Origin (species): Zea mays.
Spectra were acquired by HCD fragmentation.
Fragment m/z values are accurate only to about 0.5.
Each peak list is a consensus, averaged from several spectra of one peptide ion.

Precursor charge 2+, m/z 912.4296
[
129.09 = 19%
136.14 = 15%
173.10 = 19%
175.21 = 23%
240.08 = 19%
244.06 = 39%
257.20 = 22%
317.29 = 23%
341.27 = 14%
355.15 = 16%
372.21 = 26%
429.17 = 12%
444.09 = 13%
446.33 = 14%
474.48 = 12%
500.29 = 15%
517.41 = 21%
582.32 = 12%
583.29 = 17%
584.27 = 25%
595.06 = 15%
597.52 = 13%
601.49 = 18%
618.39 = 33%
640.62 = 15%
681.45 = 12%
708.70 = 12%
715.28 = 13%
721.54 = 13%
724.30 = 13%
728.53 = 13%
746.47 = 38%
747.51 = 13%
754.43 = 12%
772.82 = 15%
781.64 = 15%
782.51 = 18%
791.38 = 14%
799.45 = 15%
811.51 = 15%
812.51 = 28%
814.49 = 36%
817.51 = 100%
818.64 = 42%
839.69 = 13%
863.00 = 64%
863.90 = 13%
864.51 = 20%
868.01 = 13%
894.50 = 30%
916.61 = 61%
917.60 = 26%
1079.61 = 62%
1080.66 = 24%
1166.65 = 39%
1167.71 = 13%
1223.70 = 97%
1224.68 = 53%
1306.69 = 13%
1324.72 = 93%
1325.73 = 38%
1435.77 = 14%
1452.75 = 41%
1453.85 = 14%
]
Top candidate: DGAQQTGSYVAQTAEAAR
How sure: 99%
Alternatives: none found
Bond coverage: 15 of 17
Marked peaks:
136.14,imm. Y
173.10,b(2)
175.21,y(1)
244.06,b(3)
317.29,y(3)
355.15,b(4)-NH3
372.21,b(4)
446.33,y(4)
500.29,b(5)
517.41,y(5)
583.29,b(6)-H2O
584.27,b(6)-NH3
618.39,y(6)
728.53,y(7)-H2O or b(8)-NH3
746.47,y(7)
747.51,y(7) 13C
799.45,y(8)-H2O
817.51,y(8)
818.64,y(8) 13C
916.61,y(9)
917.60,y(9) 13C
1079.61,y(10)
1080.66,y(10) 13C
1166.65,y(11)
1167.71,y(11) 13C
1223.70,y(12)
1224.68,y(12) 13C
1306.69,y(13)-H2O
1324.72,y(13)
1325.73,y(13) 13C
1435.77,y(14)-NH3
1452.75,y(14)
1453.85,y(14) 13C